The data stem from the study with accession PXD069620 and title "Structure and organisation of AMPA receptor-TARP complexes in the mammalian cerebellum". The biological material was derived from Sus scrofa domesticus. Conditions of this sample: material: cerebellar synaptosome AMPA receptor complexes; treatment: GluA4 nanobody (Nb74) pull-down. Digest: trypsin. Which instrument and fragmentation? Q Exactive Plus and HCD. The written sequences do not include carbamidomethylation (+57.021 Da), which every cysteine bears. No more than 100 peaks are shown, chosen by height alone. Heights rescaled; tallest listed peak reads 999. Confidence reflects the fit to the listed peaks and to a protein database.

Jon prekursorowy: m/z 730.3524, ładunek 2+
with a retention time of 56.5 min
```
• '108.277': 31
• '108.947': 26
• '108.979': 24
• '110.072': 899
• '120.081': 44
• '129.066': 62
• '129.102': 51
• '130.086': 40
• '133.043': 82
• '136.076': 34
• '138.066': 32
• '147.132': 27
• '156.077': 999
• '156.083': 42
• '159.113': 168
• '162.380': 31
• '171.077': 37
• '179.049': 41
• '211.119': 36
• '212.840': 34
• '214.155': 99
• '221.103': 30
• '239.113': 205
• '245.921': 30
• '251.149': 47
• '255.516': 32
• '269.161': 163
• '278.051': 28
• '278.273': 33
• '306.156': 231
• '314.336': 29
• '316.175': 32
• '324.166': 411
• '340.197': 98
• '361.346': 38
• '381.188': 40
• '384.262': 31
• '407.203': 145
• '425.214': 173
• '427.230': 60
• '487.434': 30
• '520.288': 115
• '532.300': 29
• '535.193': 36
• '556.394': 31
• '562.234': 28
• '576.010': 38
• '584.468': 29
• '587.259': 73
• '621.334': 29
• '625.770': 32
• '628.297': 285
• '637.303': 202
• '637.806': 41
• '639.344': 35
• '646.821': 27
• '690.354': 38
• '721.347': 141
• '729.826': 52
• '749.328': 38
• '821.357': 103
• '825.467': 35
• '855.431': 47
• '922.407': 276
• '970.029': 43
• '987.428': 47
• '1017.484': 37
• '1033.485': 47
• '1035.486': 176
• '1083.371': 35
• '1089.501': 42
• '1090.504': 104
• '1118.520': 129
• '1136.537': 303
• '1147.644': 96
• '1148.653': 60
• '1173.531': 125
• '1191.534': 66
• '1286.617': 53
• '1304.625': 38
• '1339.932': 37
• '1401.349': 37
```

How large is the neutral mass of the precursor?
1458.690 Da, found by subtracting 1.00728 from the m/z and multiplying the difference by 2.

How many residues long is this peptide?
Residues: 13.

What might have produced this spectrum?
SVHTLTSFCSALH, probability 99%

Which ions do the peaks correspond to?
110.072 [H immonium] | 120.081 [F immonium] | 133.043 [C(cam) immonium] | 138.066 [y1-H2O] | 156.077 [y1] | 159.113 [a2] | 211.119 [int. HT-CO] | 221.103 [int. HT-H2O] | 239.113 [int. HT] | 251.149 [y2-H2O] | 269.161 [y2] | 306.156 [b3-H2O] | 324.166 [b3] | 340.197 [y3] | 407.203 [b4-H2O] | 425.214 [b4] | 427.230 [y4] | 520.288 [b5-H2O] | 587.259 [y5] | 621.334 [b6-H2O] | 628.297 [y11-H2O++] | 637.303 [y11++] | 637.806 [y11++ 13C] | 639.344 [b6] | 721.347 [p-H2O++] | 821.357 [y7] | 855.431 [b8-H2O] | 922.407 [y8] | 1017.484 [y9-H2O] | 1035.486 [y9] | 1118.520 [y10-H2O] | 1136.537 [y10] | 1173.531 [b11-H2O] | 1191.534 [b11] | 1286.617 [b12-H2O] | 1304.625 [b12]

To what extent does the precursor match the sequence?
The mass error is -1.6 ppm, as the calculated m/z is 730.3536.

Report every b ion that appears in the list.
b3, b4, b6, b11 and b12.

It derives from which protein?
Glutamate receptor (A0A480ECV5), residues 102 to 114; number of other genes with the same peptide: 7.